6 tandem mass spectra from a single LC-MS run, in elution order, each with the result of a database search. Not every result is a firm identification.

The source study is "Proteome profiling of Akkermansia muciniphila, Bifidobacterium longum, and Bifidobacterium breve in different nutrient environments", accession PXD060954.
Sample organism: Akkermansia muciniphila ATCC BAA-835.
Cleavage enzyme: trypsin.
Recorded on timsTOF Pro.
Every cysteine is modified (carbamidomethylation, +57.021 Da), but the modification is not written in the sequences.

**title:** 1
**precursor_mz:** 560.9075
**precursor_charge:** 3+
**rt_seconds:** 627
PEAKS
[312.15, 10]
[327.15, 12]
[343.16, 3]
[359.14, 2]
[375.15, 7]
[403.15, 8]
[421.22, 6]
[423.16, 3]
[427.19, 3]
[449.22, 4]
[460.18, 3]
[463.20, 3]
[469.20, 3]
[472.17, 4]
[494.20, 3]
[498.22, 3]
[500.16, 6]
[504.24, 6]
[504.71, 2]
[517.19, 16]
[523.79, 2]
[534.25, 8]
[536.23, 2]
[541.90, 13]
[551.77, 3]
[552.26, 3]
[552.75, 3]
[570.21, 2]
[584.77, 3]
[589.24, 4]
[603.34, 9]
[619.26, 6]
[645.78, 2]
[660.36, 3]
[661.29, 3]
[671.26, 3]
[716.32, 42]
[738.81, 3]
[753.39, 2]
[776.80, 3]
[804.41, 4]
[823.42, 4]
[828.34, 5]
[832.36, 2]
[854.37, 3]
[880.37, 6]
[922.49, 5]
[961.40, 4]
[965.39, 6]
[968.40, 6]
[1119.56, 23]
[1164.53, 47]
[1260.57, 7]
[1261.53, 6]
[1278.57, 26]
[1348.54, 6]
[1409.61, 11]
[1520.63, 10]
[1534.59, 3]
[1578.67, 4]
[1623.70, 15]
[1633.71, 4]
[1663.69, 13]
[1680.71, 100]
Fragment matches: nothing assigned
Peptide call: not identified

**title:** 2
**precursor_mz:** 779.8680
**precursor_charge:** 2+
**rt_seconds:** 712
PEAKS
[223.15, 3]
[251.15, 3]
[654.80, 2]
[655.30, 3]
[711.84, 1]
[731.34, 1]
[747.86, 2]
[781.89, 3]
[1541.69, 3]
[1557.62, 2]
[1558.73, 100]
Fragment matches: 731.34: y7 | 654.80: y12²⁺ | 251.15: b2 +HL | 655.30: b12-H2O²⁺ | 223.15: a2 | 1558.73: prec
Peptide call: HLPVM(ox)AYSPADEGR
How sure: 0.30
Next best: HIPVM(ox)AYSPADEGR (0.30)
Leucine and isoleucine cannot be told apart here.

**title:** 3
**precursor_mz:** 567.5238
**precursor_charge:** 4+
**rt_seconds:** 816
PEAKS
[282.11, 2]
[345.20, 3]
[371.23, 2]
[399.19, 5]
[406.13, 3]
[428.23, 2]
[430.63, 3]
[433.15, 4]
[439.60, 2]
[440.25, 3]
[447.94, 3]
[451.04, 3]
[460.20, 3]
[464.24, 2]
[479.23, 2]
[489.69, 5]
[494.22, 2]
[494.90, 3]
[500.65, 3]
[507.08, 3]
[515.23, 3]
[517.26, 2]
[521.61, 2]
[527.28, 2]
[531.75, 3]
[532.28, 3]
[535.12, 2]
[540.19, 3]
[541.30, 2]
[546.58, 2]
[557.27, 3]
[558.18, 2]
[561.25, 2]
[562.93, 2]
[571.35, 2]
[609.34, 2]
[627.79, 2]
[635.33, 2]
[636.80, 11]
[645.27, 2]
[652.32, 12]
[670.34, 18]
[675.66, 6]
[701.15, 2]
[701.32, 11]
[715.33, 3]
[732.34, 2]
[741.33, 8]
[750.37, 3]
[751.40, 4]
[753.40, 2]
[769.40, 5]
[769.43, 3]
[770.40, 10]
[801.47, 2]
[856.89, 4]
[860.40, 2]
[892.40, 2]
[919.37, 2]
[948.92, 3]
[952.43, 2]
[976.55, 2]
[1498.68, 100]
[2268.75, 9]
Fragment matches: 636.80: y9²⁺ | 701.32: y10²⁺ +E | 1498.68: y11 +P | 856.89: y13²⁺ +DV | 675.66: y16³⁺ +KPS | 371.23: b3 +EIK | 670.34: b6 +PSD | 769.40: b7 +V | 627.79: y9-H2O²⁺ | 741.33: y11-NH3²⁺ | 751.40: b7-H2O | 399.19: PSDV internal
Peptide call: EIKPSDVPEEERDYYLER
How sure: 0.90
Elemental formula: C99H151N25O36
Matched intensity: 53%
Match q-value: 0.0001
From protein: succinate dehydrogenase (Amuc_0985, B2UQS9)
Organism: Akkermansia muciniphila
Stretches of unproven order: E1-I2, P4-S5, E10-R18

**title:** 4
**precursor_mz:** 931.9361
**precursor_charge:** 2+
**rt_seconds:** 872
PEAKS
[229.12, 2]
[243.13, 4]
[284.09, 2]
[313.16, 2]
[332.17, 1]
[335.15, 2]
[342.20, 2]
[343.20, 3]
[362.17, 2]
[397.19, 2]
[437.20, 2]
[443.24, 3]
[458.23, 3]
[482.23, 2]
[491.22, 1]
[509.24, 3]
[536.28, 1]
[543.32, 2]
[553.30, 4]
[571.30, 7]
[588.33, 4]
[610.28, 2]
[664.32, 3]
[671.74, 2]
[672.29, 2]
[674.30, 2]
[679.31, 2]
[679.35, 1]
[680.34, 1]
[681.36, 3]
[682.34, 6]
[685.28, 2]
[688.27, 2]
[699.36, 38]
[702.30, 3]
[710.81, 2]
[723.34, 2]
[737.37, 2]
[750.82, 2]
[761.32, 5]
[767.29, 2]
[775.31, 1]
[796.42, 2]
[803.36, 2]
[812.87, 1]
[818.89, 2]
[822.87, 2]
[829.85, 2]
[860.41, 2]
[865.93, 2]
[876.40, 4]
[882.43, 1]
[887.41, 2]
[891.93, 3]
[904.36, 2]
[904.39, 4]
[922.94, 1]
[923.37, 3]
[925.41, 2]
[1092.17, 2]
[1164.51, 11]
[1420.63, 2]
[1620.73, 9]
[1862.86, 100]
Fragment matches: 509.24: y4 | 672.29: y5 +Y | 904.39: y7 +TM | 1164.51: y9 +PY | 1420.63: y11 +QQ | 710.81: y11²⁺ | 1620.73: y13 +VT | 243.13: b2 +IE | 342.20: b3 +V | 571.30: b5 +TQ | 699.36: b6 +Q | 796.42: b7 +P | 491.22: y4-H2O | 702.30: y11-NH3²⁺ | 553.30: b5-H2O | 681.36: b6-H2O | 682.34: b6-NH3 | 543.32: a5 | 922.94: prec-H2O²⁺ | 1862.86: prec | 362.17: PYT internal | 458.23: EVTQ internal
Peptide call: IEVTQQPYTMYM(ox)SQK
How sure: 0.99
Elemental formula: C81H127N19O27S2
Matched intensity: 71%
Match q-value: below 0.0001
From protein: Trypsin-like protein serine protease typically periplasmic contain C-terminal PDZ domain-like protein (Amuc_0670, B2UPX2)
Organism: Akkermansia muciniphila
Stretches of unproven order: I1-E2, T9-M10, M12-K15

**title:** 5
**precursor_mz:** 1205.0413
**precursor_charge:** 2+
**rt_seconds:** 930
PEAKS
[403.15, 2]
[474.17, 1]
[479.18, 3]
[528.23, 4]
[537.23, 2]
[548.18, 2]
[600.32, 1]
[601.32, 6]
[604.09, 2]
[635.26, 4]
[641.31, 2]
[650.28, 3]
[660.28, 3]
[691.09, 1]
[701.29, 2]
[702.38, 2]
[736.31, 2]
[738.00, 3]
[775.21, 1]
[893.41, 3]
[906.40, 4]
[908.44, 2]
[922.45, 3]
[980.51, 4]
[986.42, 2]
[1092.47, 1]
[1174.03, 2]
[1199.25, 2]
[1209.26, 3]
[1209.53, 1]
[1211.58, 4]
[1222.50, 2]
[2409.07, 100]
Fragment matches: 1092.47: y9 | 474.17: b5 | 736.31: b7 +VY | 906.40: b9 +GL | 2409.07: prec
Peptide call: ASGEEVYGLAGGEPEM(ox)DTPENIK
How sure: 0.60

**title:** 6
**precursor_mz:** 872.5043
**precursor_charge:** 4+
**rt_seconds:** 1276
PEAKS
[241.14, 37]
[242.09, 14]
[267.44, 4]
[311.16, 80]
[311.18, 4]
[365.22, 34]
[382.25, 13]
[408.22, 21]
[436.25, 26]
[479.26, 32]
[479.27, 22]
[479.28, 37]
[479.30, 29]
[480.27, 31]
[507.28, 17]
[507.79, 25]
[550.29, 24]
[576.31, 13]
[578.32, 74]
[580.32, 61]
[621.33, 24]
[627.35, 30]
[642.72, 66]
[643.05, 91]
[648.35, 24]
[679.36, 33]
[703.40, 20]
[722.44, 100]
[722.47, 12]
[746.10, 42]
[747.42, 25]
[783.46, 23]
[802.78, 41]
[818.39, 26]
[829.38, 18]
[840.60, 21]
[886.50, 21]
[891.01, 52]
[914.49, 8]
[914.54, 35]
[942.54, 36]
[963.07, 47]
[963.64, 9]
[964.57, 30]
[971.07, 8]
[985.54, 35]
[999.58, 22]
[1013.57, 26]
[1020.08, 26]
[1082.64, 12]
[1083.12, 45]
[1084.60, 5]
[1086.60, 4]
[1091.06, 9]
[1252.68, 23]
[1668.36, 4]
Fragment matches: 914.54: y20²⁺ | 963.07: y21²⁺ +P | 1082.64: y24²⁺ +PAA | 408.22: b5 | 479.26: b6 +A | 578.32: b7 +V | 942.54: b11 | 1013.57: b12 +A | 1084.60: b13 +A | 1252.68: b15 +PA
Peptide call: APAAPAVPPVAAAPAAPAAPPAAAAPTIPLRPAGLGGGIK
How sure: 0.60